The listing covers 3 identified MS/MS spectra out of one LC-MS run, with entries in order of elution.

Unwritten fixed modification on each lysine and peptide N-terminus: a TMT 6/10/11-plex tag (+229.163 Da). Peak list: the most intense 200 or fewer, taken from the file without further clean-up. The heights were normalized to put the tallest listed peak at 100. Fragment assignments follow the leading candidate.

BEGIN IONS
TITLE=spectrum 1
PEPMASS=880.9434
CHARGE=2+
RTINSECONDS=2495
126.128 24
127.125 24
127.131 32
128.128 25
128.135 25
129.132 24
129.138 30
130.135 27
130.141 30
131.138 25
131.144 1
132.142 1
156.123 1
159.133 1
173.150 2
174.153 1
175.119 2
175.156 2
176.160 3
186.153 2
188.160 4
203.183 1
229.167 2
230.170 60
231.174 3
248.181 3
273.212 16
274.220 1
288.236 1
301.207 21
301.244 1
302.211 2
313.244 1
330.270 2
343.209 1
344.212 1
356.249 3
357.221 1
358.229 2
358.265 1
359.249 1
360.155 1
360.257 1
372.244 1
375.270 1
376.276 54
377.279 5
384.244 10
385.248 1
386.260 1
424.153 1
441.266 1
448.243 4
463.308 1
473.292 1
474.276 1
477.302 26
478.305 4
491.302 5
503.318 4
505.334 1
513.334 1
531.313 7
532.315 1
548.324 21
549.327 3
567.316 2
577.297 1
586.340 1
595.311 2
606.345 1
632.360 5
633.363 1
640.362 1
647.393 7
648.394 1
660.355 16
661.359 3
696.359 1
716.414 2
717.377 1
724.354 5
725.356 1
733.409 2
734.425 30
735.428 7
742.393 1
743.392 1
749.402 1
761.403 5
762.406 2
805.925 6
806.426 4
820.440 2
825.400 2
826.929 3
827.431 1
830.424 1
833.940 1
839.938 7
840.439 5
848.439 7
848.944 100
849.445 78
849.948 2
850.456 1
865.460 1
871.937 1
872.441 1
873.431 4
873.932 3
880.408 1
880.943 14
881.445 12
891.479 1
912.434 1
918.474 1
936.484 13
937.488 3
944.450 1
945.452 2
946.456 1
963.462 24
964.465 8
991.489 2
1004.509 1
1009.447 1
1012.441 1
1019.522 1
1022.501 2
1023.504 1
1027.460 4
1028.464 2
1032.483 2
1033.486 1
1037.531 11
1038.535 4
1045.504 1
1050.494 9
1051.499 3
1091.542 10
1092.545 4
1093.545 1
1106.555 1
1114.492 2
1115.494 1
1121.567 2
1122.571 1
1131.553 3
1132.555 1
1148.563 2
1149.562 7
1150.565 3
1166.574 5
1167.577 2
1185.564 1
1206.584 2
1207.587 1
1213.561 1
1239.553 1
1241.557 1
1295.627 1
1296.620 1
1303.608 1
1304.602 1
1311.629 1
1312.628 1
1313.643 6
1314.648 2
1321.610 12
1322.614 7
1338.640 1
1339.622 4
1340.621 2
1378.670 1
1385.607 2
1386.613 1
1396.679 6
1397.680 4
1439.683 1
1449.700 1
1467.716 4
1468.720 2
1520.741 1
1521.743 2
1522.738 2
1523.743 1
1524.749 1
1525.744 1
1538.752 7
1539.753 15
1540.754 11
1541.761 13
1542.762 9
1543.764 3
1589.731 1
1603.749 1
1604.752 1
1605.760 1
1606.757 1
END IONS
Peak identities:
376.276 → y1+
491.302 → y2+
548.324 → y3+
647.393 → y4+
734.425 → y5+
936.484 → y7+
1037.531 → y8+
1166.574 → y9+
1313.643 → y10+
301.207 → b1+
448.243 → b2+
595.311 → b3+
724.354 → b4+
825.400 → b5+
912.434 → b6+
1027.460 → b7+
1114.492 → b8+
1213.561 → b9+
1385.607 → b11+
358.265 → y1-H2O+
359.249 → y1-NH3+
473.292 → y2-H2O+
474.276 → y2-NH3+
716.414 → y5-H2O+
918.474 → y7-H2O+
1019.522 → y8-H2O+
1148.563 → y9-H2O+
1295.627 → y10-H2O+
1296.620 → y10-NH3+
1396.679 → y11-CH4SO+
384.244 → b2-CH4SO+
531.313 → b3-CH4SO+
577.297 → b3-H2O+
660.355 → b4-CH4SO+
761.403 → b5-CH4SO+
848.439 → b6-CH4SO+
963.462 → b7-CH4SO+
1009.447 → b7-H2O+
1050.494 → b8-CH4SO+
1149.562 → b9-CH4SO+
1206.584 → b10-CH4SO+
1321.610 → b11-CH4SO+
273.212 → a1+
567.316 → a3+
696.359 → a4+
1185.564 → a9+
848.944 → precursor-CH4SO++
871.937 → precursor-H2O++
880.943 → precursor++
424.153 → internal-M(+15.99)FE
230.170 → cleaved tag
126.128 → reporter
127.125 → reporter
127.131 → reporter
128.128 → reporter
128.135 → reporter
129.132 → reporter
129.138 → reporter
130.135 → reporter
130.141 → reporter
131.138 → reporter
131.144 → reporter
132.142 → reporter iso1
231.174 → cleaved tag iso1
302.211 → b1+ iso1
377.279 → y1+ iso1
385.248 → b2-CH4SO+ iso1
532.315 → b3-CH4SO+ iso1
549.327 → y3+ iso1
648.394 → y4+ iso1
661.359 → b4-CH4SO+ iso1
725.356 → b4+ iso1
735.428 → y5+ iso1
762.406 → b5-CH4SO+ iso1
849.445 → precursor-CH4SO++ iso1
849.948 → precursor-CH4SO++ iso2
850.456 → precursor-CH4SO++ iso3
872.441 → precursor-H2O++ iso1
881.445 → precursor++ iso1
937.488 → y7+ iso1
964.465 → b7-CH4SO+ iso1
1028.464 → b7+ iso1
1038.535 → y8+ iso1
1051.499 → b8-CH4SO+ iso1
1115.494 → b8+ iso1
1150.565 → b9-CH4SO+ iso1
1167.577 → y9+ iso1
1207.587 → b10-CH4SO+ iso1
1314.648 → y10+ iso1
1322.614 → b11-CH4SO+ iso1
1386.613 → b11+ iso1
1397.680 → y11-CH4SO+ iso1
Proposed peptide: AM(+15.99)FETSDSVGDK
ID confidence: 99%
Other candidates: nothing close
Molecular formula: C69[13C]8H123N15[15N]2O27S
Precursor mass error: +1.0 ppm
From protein: Probable cytochrome P450 6d5 (Cyp6d5, Q9VFP1)
Protein's organism: Drosophila melanogaster
Measured neutral mass: 1759.872 Da
Residues the ladder does not order: none

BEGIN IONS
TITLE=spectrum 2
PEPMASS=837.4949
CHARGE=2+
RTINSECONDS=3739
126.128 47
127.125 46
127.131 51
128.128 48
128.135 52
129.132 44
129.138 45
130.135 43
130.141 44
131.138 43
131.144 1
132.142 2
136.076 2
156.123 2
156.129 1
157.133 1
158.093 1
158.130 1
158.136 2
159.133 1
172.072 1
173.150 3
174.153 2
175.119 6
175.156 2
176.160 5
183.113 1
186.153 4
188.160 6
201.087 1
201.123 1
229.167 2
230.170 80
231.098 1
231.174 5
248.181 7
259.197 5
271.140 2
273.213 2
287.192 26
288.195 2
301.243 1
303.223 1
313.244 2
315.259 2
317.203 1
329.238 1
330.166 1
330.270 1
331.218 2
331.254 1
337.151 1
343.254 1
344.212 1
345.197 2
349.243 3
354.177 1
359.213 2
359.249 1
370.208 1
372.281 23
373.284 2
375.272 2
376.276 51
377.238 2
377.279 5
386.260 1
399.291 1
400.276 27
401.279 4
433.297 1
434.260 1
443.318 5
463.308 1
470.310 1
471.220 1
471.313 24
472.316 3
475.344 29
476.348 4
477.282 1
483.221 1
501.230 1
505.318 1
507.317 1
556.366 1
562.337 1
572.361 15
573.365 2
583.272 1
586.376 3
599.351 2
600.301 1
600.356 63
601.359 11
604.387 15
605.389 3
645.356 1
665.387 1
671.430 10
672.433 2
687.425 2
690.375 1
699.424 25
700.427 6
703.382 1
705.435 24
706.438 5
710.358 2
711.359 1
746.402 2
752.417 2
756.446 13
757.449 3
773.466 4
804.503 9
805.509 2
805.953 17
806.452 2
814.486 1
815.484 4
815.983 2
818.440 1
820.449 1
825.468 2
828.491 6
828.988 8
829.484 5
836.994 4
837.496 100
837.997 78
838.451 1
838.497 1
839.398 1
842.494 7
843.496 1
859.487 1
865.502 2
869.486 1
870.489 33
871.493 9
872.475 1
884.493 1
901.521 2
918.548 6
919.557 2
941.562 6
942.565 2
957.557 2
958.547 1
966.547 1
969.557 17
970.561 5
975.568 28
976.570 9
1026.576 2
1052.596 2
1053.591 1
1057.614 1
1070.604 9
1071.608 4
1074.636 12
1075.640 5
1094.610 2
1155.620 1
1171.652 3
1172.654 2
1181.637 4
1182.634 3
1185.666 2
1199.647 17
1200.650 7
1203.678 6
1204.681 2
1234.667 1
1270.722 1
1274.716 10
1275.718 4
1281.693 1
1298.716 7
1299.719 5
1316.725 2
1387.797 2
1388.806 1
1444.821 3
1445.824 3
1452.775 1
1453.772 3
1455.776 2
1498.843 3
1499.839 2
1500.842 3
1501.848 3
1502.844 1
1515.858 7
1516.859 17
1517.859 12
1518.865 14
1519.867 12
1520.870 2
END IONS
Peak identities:
376.276 → y1+
475.344 → y2+
604.387 → y3+
705.435 → y4+
804.503 → y5+
918.548 → y6+
975.568 → y7+
1074.636 → y8+
1203.678 → y9+
1274.716 → y10+
1387.797 → y11+
287.192 → b1+
400.276 → b2+
471.313 → b3+
600.356 → b4+
699.424 → b5+
756.446 → b6+
870.489 → b7+
969.557 → b8+
1070.604 → b9+
1199.647 → b10+
1298.716 → b11+
359.249 → y1-NH3+
586.376 → y3-H2O+
687.425 → y4-H2O+
901.521 → y6-NH3+
957.557 → y7-H2O+
958.547 → y7-NH3+
1057.614 → y8-NH3+
1185.666 → y9-H2O+
1052.596 → b9-H2O+
1181.637 → b10-H2O+
1281.693 → b11-NH3+
259.197 → a1+
372.281 → a2+
443.318 → a3+
572.361 → a4+
671.430 → a5+
842.494 → a7+
941.562 → a8+
1171.652 → a10+
1270.722 → a11+
828.491 → precursor-H2O++
828.988 → precursor-NH3++
837.496 → precursor++
172.072 → internal-GN
183.113 → internal-VT-H2O
201.087 → internal-AE
201.123 → internal-VT
231.098 → internal-TE
271.140 → internal-VGN
330.166 → internal-VTE
370.208 → internal-VGNV
230.170 → cleaved tag
126.128 → reporter
127.125 → reporter
127.131 → reporter
128.128 → reporter
128.135 → reporter
129.132 → reporter
129.138 → reporter
130.135 → reporter
130.141 → reporter
131.138 → reporter
131.144 → reporter
132.142 → reporter iso1
231.174 → cleaved tag iso1
288.195 → b1+ iso1
373.284 → a2+ iso1
377.279 → y1+ iso1
401.279 → b2+ iso1
472.316 → b3+ iso1
476.348 → y2+ iso1
573.365 → a4+ iso1
601.359 → b4+ iso1
605.389 → y3+ iso1
672.433 → a5+ iso1
700.427 → b5+ iso1
706.438 → y4+ iso1
757.449 → b6+ iso1
805.509 → y5+ iso1
829.484 → precursor-NH3++ iso1
837.997 → precursor++ iso1
838.497 → precursor++ iso2
843.496 → a7+ iso1
871.493 → b7+ iso1
919.557 → y6+ iso1
942.565 → a8+ iso1
970.561 → b8+ iso1
976.570 → y7+ iso1
1053.591 → b9-H2O+ iso1
1071.608 → b9+ iso1
1075.640 → y8+ iso1
1172.654 → a10+ iso1
1182.634 → b10-H2O+ iso1
1200.650 → b10+ iso1
1204.681 → y9+ iso1
1275.718 → y10+ iso1
1299.719 → b11+ iso1
1388.806 → y11+ iso1
Proposed peptide: GIAEVGNVTEVK
ID confidence: 99%
Other candidates: nothing close
Molecular formula: C68[13C]8H130N16[15N]2O23
Precursor mass error: -0.8 ppm
From protein: Glycogen phosphorylase (Glyp, Q9XTL9)
Protein's organism: Drosophila melanogaster
Measured neutral mass: 1672.975 Da
Residues the ladder does not order: none

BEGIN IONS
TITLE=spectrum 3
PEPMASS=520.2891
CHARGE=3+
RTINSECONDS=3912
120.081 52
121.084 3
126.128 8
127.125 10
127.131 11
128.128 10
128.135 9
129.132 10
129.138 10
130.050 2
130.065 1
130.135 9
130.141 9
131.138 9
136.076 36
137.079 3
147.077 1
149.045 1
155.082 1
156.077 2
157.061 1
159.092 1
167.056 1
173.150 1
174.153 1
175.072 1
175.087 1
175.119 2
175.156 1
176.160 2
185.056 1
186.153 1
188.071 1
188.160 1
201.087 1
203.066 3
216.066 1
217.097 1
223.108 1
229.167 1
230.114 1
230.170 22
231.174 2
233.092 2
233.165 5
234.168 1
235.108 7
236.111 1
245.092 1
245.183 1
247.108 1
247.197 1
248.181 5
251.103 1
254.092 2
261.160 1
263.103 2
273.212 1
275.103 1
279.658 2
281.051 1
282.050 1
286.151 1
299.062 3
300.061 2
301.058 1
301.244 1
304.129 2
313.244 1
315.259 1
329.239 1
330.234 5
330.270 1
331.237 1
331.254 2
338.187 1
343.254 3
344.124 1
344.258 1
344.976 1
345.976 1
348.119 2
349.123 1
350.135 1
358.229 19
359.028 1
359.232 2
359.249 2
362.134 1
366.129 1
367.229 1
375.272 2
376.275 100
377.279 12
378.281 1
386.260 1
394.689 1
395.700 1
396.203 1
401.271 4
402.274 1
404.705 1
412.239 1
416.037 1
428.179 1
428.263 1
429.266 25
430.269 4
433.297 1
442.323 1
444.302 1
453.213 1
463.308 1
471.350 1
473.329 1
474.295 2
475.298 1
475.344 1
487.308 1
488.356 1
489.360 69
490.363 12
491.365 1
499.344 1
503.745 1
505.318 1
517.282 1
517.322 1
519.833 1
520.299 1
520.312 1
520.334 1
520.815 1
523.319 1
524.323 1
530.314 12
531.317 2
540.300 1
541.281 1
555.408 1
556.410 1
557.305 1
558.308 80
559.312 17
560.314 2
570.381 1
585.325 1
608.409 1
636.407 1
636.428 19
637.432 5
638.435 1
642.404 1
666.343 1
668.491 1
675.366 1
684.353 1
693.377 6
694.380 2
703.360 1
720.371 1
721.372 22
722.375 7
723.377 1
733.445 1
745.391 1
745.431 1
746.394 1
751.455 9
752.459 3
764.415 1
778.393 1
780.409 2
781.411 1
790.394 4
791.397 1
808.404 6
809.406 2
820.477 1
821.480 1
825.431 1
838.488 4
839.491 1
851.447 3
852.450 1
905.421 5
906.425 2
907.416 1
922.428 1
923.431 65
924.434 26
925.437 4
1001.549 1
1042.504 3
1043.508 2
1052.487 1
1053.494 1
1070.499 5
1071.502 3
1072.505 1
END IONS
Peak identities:
376.275 → y1+
489.360 → y2+
245.183 → y2++
636.428 → y3+
751.455 → y4+
838.488 → y5+
1001.549 → y6+
358.229 → b1+
429.266 → b2+
558.308 → b3+
721.372 → b4+
808.404 → b5+
923.431 → b6+
1070.499 → b7+
359.249 → y1-NH3+
471.350 → y2-H2O+
733.445 → y4-H2O+
367.229 → y4-H2O++
820.477 → y5-H2O+
412.239 → b2-NH3+
540.300 → b3-H2O+
541.281 → b3-NH3+
703.360 → b4-H2O+
790.394 → b5-H2O+
905.421 → b6-H2O+
1052.487 → b7-H2O+
330.234 → a1+
401.271 → a2+
530.314 → a3+
693.377 → a4+
780.409 → a5+
1042.504 → a7+
175.072 → internal-SD-CO
185.056 → internal-SD-H2O
201.087 → internal-AE
203.066 → internal-SD
223.108 → internal-YS-CO
233.092 → internal-YS-H2O
233.165 → internal-FL-CO
235.108 → internal-DF-CO
251.103 → internal-YS
261.160 → internal-FL
263.103 → internal-DF
348.119 → internal-YSD-H2O
350.135 → internal-SDF
366.129 → internal-YSD
120.081 → Imm-F
136.076 → Imm-Y
230.170 → cleaved tag
126.128 → reporter
127.125 → reporter
127.131 → reporter
128.128 → reporter
128.135 → reporter
129.132 → reporter
129.138 → reporter
130.135 → reporter
130.141 → reporter
131.138 → reporter
121.084 → Imm-F iso1
137.079 → Imm-Y iso1
231.174 → cleaved tag iso1
234.168 → internal-FL-CO iso1
236.111 → internal-DF-CO iso1
331.237 → a1+ iso1
349.123 → internal-YSD-H2O iso1
359.232 → b1+ iso1
377.279 → y1+ iso1
378.281 → y1+ iso2
402.274 → a2+ iso1
430.269 → b2+ iso1
490.363 → y2+ iso1
491.365 → y2+ iso2
531.317 → a3+ iso1
559.312 → b3+ iso1
560.314 → b3+ iso2
637.432 → y3+ iso1
638.435 → y3+ iso2
694.380 → a4+ iso1
722.375 → b4+ iso1
723.377 → b4+ iso2
752.459 → y4+ iso1
781.411 → a5+ iso1
791.397 → b5-H2O+ iso1
809.406 → b5+ iso1
821.480 → y5-H2O+ iso1
839.491 → y5+ iso1
906.425 → b6-H2O+ iso1
924.434 → b6+ iso1
925.437 → b6+ iso2
1043.508 → a7+ iso1
1053.494 → b7-H2O+ iso1
1071.502 → b7+ iso1
1072.505 → b7+ iso2
Proposed peptide: QAEYSDFLK
ID confidence: 99%
Other candidates: nothing close
Molecular formula: C66[13C]8H113N13[15N]2O21
Precursor mass error: +0.7 ppm
From protein: cGMP-dependent protein kinase, isozyme 2 forms cD4/T1/T3A/T3B (for, Q03043)
Protein's organism: Drosophila melanogaster
Measured neutral mass: 1557.845 Da
Residues the ladder does not order: none

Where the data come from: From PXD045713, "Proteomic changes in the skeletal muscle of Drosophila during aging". The sample was sourced from Drosophila melanogaster. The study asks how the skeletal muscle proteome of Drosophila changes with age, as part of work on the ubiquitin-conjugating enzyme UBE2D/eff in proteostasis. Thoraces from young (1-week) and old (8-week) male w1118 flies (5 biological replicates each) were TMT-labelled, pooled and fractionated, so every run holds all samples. Experimental condition: run type: fraction series; strain: w1118; material: thorax (skeletal muscle), male; mixed conditions: age 1 week and 8 weeks; fraction: 15. For digestion, trypsin was used. The peptide ions were fragmented by HCD; the mass spectrometer was Orbitrap Fusion.